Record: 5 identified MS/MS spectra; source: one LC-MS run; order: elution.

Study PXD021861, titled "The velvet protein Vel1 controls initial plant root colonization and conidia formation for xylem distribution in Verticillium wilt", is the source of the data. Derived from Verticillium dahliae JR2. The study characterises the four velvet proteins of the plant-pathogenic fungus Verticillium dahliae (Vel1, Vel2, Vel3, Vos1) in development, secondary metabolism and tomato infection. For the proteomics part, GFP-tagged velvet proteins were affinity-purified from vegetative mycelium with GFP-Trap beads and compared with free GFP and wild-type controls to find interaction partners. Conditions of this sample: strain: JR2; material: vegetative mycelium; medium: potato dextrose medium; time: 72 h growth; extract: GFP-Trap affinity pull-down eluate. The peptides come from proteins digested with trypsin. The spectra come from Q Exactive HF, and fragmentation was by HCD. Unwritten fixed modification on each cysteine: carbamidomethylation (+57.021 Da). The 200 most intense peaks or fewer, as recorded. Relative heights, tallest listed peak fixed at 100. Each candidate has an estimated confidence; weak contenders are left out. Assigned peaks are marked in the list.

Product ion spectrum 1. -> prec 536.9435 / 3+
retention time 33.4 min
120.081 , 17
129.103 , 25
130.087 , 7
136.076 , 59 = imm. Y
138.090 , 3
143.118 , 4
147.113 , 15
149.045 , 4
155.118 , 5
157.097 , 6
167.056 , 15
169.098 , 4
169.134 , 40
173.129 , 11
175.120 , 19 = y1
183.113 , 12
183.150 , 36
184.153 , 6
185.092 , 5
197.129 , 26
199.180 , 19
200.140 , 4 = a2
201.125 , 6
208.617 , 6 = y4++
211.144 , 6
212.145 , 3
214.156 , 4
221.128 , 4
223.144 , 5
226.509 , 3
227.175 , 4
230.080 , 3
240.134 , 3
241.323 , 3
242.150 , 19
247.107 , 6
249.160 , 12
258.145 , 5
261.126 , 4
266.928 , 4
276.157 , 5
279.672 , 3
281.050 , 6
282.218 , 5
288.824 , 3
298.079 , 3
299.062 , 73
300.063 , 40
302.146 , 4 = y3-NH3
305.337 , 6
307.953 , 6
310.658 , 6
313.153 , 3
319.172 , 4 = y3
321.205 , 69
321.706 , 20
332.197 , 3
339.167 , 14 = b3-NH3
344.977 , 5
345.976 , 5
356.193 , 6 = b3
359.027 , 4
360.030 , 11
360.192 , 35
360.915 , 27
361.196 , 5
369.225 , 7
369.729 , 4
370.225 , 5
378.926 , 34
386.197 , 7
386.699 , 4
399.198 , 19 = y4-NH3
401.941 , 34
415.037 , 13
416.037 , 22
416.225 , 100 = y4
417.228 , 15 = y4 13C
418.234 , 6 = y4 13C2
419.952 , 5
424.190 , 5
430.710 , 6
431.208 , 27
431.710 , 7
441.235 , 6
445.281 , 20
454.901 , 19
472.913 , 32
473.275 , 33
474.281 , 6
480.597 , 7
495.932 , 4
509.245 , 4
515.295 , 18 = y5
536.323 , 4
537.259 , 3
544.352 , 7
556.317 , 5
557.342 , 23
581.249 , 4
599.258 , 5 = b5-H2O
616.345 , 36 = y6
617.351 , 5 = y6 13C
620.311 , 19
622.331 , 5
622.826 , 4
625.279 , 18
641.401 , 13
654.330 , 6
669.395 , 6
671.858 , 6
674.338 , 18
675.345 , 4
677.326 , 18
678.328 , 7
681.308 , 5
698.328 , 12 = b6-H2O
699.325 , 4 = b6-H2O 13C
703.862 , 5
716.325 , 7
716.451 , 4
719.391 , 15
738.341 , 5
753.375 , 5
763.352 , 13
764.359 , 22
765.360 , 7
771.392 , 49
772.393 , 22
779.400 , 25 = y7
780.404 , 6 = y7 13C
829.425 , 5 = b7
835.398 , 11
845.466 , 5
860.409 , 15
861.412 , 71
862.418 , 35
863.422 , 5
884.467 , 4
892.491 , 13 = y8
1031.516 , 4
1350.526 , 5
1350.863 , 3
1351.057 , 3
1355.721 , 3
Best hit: QVQCTVLYTVPSGR picked at isotope +1 (near certain, 99%)

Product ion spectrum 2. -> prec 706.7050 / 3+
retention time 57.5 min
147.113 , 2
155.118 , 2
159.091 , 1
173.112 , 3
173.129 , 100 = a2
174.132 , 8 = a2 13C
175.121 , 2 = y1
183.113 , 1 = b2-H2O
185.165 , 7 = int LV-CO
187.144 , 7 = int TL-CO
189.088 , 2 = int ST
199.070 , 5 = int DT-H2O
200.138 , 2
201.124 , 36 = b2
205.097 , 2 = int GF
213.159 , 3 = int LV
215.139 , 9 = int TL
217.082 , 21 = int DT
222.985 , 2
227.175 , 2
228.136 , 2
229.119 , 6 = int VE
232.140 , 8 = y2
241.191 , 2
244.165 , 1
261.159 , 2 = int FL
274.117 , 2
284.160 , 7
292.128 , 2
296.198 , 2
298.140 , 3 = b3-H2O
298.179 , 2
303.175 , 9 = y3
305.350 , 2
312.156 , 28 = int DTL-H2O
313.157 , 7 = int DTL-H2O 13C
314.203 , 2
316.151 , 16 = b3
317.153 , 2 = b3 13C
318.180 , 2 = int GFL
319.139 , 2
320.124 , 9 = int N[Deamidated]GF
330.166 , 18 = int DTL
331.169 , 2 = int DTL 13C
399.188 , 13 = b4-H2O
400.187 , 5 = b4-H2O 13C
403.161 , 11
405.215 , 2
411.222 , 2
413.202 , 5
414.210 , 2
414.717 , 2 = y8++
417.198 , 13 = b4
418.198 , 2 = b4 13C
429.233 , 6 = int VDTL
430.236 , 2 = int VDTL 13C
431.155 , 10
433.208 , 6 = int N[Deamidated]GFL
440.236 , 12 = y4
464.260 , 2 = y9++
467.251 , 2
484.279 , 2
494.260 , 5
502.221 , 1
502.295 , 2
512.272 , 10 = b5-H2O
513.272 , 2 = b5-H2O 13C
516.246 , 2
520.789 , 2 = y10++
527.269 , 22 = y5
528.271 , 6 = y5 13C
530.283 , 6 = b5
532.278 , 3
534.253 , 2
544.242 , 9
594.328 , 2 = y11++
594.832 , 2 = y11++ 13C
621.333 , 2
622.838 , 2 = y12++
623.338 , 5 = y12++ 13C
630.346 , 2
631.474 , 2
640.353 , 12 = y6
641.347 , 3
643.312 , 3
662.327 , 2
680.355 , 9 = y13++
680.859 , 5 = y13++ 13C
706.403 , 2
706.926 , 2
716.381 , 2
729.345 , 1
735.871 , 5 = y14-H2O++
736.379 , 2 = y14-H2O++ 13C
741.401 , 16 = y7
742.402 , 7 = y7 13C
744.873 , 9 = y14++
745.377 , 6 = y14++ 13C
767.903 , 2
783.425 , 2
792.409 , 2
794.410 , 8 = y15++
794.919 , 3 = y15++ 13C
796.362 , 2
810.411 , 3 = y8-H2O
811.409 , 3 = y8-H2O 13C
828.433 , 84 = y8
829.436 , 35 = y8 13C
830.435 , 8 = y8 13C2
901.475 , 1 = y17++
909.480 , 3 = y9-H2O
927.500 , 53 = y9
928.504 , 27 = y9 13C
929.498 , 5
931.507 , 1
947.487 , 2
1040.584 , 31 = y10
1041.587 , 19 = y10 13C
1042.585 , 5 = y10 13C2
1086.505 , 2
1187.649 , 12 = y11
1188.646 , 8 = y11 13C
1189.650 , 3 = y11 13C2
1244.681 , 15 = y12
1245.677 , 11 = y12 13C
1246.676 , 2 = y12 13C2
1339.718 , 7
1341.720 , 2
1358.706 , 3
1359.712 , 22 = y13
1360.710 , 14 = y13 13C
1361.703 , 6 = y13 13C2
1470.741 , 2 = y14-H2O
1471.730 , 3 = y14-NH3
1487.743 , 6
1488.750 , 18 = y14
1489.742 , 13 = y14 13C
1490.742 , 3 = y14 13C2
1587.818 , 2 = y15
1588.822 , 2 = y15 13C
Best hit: TVDTLVEN[Deamidated]GFLVSTLSHAGR picked at isotope +1 (very likely, 90%)

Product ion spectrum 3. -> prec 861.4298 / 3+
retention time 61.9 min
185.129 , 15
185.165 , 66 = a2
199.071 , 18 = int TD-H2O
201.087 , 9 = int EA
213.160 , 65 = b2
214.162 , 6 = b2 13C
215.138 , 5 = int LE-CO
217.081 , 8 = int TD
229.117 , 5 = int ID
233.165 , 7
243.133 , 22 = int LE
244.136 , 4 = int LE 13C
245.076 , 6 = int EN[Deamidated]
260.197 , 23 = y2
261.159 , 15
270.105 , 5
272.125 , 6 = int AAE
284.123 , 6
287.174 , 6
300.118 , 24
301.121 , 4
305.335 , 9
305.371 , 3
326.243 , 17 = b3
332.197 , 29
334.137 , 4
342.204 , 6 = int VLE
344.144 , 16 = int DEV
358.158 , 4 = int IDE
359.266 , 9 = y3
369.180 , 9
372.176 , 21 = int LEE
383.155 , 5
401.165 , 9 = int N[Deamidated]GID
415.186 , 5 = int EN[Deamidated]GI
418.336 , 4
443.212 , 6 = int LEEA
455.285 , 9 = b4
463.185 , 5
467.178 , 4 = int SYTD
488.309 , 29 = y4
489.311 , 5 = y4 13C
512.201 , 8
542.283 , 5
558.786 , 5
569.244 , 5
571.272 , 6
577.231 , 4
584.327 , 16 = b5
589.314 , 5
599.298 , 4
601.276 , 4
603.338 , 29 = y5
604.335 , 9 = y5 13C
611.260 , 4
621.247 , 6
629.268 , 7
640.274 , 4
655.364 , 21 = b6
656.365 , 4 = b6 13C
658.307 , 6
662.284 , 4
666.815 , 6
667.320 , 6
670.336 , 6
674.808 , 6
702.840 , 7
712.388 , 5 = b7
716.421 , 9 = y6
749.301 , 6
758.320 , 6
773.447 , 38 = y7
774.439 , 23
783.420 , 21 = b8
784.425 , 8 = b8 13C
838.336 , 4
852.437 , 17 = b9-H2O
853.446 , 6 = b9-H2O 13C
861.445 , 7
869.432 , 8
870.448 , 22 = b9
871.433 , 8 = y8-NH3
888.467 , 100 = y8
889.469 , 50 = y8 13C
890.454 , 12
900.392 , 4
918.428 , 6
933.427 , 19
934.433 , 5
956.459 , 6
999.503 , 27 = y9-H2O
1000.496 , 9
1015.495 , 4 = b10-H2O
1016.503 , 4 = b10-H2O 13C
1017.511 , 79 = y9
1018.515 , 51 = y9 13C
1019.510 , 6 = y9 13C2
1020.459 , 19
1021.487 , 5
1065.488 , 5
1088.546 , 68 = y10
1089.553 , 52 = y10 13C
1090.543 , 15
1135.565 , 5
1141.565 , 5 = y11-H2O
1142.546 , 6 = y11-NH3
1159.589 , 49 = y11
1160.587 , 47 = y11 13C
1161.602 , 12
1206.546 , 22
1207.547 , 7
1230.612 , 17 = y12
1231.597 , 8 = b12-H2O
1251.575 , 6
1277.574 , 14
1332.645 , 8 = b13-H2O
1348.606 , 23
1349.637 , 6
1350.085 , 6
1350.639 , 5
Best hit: LVLEEAGASYTDTAAAEN[Deamidated]GIDEVLK picked at isotope +2 (very likely, 90%)
Taxon: Verticillium dahliae

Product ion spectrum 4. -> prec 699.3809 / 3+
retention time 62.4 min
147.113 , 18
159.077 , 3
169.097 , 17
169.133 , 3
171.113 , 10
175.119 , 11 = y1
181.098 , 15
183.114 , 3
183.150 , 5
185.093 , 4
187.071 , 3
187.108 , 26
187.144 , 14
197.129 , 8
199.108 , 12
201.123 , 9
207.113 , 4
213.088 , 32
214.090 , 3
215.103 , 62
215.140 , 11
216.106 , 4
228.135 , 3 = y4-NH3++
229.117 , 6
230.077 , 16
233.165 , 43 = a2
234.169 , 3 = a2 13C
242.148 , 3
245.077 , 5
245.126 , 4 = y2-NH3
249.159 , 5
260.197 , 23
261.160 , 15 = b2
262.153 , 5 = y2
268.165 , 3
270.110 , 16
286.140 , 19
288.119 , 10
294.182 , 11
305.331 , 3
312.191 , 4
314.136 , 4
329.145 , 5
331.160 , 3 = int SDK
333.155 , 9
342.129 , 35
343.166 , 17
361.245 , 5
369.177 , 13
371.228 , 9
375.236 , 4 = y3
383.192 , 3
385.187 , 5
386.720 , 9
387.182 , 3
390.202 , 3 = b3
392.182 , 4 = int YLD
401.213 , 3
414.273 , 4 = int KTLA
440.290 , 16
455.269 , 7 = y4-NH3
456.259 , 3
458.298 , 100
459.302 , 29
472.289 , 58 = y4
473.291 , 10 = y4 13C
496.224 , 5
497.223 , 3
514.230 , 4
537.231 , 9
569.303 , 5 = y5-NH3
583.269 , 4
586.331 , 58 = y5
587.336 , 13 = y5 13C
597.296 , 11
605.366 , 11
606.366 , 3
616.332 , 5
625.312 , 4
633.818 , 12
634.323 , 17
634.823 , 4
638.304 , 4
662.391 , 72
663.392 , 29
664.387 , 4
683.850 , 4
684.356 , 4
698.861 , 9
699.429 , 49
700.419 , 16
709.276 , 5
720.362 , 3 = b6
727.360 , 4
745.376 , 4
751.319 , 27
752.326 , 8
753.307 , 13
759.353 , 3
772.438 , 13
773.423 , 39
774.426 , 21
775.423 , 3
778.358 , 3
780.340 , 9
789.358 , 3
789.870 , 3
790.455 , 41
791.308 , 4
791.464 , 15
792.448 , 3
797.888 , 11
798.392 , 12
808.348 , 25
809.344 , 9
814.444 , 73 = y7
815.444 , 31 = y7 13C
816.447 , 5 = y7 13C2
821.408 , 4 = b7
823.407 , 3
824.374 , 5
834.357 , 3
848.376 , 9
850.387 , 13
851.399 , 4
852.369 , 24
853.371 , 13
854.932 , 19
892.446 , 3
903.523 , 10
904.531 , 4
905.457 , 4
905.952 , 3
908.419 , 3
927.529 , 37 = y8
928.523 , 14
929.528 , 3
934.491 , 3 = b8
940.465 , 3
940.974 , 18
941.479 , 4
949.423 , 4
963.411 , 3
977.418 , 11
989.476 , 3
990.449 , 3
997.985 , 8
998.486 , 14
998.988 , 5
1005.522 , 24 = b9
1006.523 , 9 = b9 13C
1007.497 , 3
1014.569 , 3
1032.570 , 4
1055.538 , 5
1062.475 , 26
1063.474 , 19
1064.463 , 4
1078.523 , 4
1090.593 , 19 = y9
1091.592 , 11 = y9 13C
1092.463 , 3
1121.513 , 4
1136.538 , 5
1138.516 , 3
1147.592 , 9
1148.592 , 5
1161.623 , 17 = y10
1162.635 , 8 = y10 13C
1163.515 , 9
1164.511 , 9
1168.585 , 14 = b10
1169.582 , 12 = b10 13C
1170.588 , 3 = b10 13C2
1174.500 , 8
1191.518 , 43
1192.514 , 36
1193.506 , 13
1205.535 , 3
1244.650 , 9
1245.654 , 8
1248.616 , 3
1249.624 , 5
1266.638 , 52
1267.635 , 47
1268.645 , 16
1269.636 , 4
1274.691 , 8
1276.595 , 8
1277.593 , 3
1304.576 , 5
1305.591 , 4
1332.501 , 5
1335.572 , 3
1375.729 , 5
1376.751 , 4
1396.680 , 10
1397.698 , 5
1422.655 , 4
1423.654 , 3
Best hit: LFESDKTLAYLDINPLSR picked at isotope +1 (near certain, 99%)
Taxon: Verticillium dahliae

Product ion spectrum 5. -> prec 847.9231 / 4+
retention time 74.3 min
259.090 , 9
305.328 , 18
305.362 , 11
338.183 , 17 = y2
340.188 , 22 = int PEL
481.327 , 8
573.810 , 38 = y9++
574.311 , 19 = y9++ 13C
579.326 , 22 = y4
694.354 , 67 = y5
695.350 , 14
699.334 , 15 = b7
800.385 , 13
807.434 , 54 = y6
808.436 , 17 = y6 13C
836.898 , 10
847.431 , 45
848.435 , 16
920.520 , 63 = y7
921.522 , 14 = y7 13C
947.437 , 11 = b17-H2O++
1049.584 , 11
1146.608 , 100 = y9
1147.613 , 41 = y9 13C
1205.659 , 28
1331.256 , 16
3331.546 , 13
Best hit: AAEEANIQCELLHFPSTISEPELLDQIYR picked at isotope +2 (very likely, 90%)